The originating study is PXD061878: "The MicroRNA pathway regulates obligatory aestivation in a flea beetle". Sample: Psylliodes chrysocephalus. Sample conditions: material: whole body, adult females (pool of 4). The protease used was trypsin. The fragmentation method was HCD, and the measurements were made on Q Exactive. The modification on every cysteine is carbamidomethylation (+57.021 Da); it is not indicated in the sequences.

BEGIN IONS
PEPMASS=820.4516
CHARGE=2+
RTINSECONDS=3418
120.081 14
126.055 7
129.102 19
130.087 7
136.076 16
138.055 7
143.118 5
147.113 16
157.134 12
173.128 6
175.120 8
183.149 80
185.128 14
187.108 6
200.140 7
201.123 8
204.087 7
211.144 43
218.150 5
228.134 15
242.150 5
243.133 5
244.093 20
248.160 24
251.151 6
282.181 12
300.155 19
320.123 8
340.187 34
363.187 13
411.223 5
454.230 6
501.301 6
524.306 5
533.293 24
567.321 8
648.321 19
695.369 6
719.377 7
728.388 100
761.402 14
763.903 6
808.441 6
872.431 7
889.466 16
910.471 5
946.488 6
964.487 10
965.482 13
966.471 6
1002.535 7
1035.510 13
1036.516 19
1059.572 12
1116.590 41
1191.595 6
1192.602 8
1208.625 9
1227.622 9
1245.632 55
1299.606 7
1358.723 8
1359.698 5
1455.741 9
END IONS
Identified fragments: 147.113 is y1 +K | 248.160 is y2 +T | 363.187 is y3 +D | 533.293 is y5 +GI | 648.321 is y6 +D | 761.402 is y7 +I | 889.466 is y8 +Q | 1002.535 is y9 +I | 1059.572 is y10 +G | 1116.590 is y11 +G | 1245.632 is y12 +E | 1358.723 is y13 +I | 728.388 is y14++ +P | 763.903 is y15++ +A | 185.128 is b2 +LA | 282.181 is b3 +P | 524.306 is b5 +IE | 129.102 is y1-H2O | 130.087 is y1-NH3 | 872.431 is y8-NH3 | 1227.622 is y12-H2O | 719.377 is y14-H2O++ | 157.134 is a2 | 183.149 is internal PI-CO | 211.144 is internal PI | 228.134 is internal GGI | 242.150 is internal IQ | 243.133 is internal IE | 244.093 is internal EGG | 300.155 is internal IEG | 340.187 is internal PIE | 411.223 is internal APIE | 454.230 is internal PIEGG
Putative peptide: LAPIEGGIQIDGIDTK
Estimated probability: 0.99
Close rivals: none close
Formula: C72H122N18O25; Monoisotopic mass: 1638.8829 Da; Precursor error: +3.5 ppm; Explained intensity: 73%; Backbone bonds with an ion: 14 of 15; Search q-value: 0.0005; Precursor neutral mass: 1638.889 Da; Order not shown by the fragments: G12-I13